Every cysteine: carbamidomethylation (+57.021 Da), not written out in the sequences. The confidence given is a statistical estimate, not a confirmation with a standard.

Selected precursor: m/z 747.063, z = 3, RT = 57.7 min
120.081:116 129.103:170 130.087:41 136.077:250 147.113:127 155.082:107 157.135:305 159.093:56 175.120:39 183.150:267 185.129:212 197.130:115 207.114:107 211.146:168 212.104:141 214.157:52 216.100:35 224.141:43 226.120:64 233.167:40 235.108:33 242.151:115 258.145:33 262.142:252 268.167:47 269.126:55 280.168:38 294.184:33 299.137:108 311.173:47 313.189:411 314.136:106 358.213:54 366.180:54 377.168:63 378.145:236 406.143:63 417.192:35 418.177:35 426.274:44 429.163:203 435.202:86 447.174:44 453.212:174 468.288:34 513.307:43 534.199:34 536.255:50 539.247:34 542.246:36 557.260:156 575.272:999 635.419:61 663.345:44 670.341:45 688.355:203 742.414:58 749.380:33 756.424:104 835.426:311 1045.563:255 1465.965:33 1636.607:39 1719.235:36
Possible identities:
#1 AIQLSQTPGPNSPIFLPTDDK	99%
Bonds covered: 12 of 20
Protein: Polyunsaturated fatty acid lipoxygenase ALOX15B (ALOX15B, O15296)
Residues: 330-350
Organism: Homo sapiens
Measured neutral mass: 2238.167 Da
Order taken from the database: A1-I2, Q6-T7, P8-S12, P13-I14, P17-T18
Annotation: 120.081 is F immonium; 129.103 is y1-H2O; 130.087 is y1-NH3; 147.113 is y1; 155.082 is int(PG); 157.135 is a2; 183.150 is int(PI-CO); 185.129 is b2; 211.146 is int(PI); 212.104 is int(PN); 214.157 is int(IQ-CO); 216.100 is int(SQ); 242.151 is int(IQ); 262.142 is y2; 269.126 is int(GPN); 299.137 is int(PNS); 313.189 is b3; 314.136 is int(PTD); 358.213 is int(PIF); 366.180 is int(PGPN); 377.168 is y3; 426.274 is b4; 429.163 is int(PTDD); 453.212 is int(PGPNS); 513.307 is b5; 557.260 is y5-H2O; 575.272 is y5; 663.345 is y12-H2O++; 670.341 is y6-H2O; 688.355 is y6; 742.414 is b7; 749.380 is y14++; 835.426 is y7; 1045.563 is y9

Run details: The sample under study is from Homo sapiens. The data were collected using HCD fragmentation.